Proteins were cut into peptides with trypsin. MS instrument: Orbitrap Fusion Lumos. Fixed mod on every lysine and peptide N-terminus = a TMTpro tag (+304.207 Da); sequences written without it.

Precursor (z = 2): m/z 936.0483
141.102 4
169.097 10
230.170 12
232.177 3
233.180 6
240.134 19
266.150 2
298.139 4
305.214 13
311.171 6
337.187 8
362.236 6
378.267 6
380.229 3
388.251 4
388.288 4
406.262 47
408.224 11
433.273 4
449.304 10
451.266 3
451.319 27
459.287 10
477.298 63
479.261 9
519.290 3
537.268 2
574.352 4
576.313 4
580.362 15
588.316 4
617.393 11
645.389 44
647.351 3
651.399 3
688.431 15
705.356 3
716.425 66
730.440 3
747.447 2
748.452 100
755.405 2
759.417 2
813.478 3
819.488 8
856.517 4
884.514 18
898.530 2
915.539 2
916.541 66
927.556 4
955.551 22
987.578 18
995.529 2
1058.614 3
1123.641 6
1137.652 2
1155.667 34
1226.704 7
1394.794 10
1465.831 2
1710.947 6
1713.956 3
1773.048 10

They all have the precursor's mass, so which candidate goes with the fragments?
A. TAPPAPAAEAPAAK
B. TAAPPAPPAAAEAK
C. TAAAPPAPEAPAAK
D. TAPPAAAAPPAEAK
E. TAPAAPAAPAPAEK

E (TAPAAPAAPAPAEK). In terms of matched b and y ions, the counts are 6 for A, 10 for B, 11 for C, 14 for D and 21 for E.

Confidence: high, 99%
Interpreted peaks: 451.319 y1+, 580.362 y2+, 651.399 y3+, 748.452 y4+, 819.488 y5+, 916.541 y6+, 987.578 y7+, 1058.614 y8+, 1155.667 y9+, 1226.704 y10+, 1394.794 y12+, 1465.831 y13+, 406.262 b1+, 477.298 b2+, 574.352 b3+, 645.389 b4+, 716.425 b5+, 813.478 b6+, 884.514 b7+, 955.551 b8+, 1123.641 b10+, 730.440 y4-H2O+, 898.530 y6-H2O+, 1137.652 y9-H2O+, 459.287 b2-H2O+, 378.267 a1+, 449.304 a2+, 617.393 a4+, 688.431 a5+, 856.517 a7+, 927.556 a8+, 141.102 int. AP-CO, 169.097 int. AP, 240.134 int. APA, 266.150 int. PAP, 298.139 int. PAE, 311.171 int. APAA, 337.187 int. PAAP, 408.224 int. PAAPA, 479.261 int. PAAPAA, 305.214 tag ion